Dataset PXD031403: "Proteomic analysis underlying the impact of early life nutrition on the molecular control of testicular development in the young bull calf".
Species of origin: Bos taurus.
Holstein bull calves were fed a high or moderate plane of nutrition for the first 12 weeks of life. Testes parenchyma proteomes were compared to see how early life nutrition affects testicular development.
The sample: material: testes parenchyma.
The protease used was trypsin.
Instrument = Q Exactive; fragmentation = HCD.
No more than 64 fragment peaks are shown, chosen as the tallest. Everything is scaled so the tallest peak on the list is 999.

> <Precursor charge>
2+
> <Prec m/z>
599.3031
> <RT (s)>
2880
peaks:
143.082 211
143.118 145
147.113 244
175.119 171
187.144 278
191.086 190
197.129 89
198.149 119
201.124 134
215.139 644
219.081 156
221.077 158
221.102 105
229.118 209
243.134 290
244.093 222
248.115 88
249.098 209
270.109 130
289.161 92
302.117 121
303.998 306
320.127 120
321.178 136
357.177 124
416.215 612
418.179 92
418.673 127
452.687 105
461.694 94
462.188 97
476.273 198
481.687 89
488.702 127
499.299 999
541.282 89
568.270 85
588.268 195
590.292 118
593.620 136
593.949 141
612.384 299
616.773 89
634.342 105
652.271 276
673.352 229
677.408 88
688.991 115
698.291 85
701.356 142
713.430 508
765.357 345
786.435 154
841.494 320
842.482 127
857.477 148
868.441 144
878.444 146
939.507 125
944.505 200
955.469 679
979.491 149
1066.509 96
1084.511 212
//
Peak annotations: [(147.11, "y1"), (321.18, "y3"), (634.34, "y6"), (868.44, "y8"), (955.47, "y9"), (1084.51, "y10"), (243.13, "b2"), (1066.51, "y10-H2O"), (215.14, "a2"), (590.29, "precursor-H2O²⁺")]
Best hit: IESSFDVVSSK [secure, 99%]
Modified residues: none
Calculated monoisotopic mass: 1196.5925 Da
Error: -0.7 ppm
Intensity explained: 21%
Neutral mass: 1196.592 Da
Stretches of unproven order: S4-F5, D6-V8
Looks chimeric with: LDQQTLPLGGR, charge 2, m/z 599.33; its peaks: y1 175.12, b2 229.12, y3 289.16, b3 357.18, y5 499.30, y6 612.38, y7 713.43, y8 841.49